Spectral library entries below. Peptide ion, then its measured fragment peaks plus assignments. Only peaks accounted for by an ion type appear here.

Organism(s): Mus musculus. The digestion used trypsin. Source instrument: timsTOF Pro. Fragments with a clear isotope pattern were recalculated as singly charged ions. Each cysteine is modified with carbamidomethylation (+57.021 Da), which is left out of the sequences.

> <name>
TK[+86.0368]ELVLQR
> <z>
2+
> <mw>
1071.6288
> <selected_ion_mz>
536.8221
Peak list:
288.194	3 "a_2+"
298.176	1 "b_2-H2O+"
303.179	3 "y_2+"
316.184	8 "b_2+"
342.200	1 "internal ELV"
416.264	7 "y_3+"
417.236	1 "a_3+"
445.229	21 "b_3+"
515.329	12 "y_4+"
527.819	4 "precursor-H2O++"
540.299	1 "b_4-H2O+"
558.314	6 "b_4+"
611.395	2 "y_5-NH3+"
628.413	41 "y_5+"
639.365	1 "b_5-H2O+"
657.382	8 "b_5+"
739.453	3 "y_6-H2O+"
740.428	2 "y_6-NH3+"
752.453	2 "b_6-H2O+"
757.457	87 "y_6+"
971.590	10 "y_7+"
1072.637	100 "precursor+"
Conf.: fairly high

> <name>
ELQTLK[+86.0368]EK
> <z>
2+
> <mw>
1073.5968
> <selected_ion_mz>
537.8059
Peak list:
276.156	3 "y_2+"
353.183	14 "b_3-H2O+"
371.193	5 "b_3+"
407.734	3 "y_6-H2O++"
454.230	23 "b_4-H2O+"
490.289	37 "y_3+"
567.311	6 "b_5-H2O+"
585.356	3 "y_4-H2O+"
603.371	33 "y_4+"
686.411	2 "y_5-H2O+"
704.419	100 "y_5+"
781.446	5 "b_6-H2O+"
799.453	3 "b_6+"
814.468	7 "y_6-H2O+"
815.449	32 "y_6-NH3+"
832.479	67 "y_6+"
910.486	2 "b_7-H2O+"
945.568	3 "y_7+"
1074.609	71 "precursor+"
Conf.: fairly high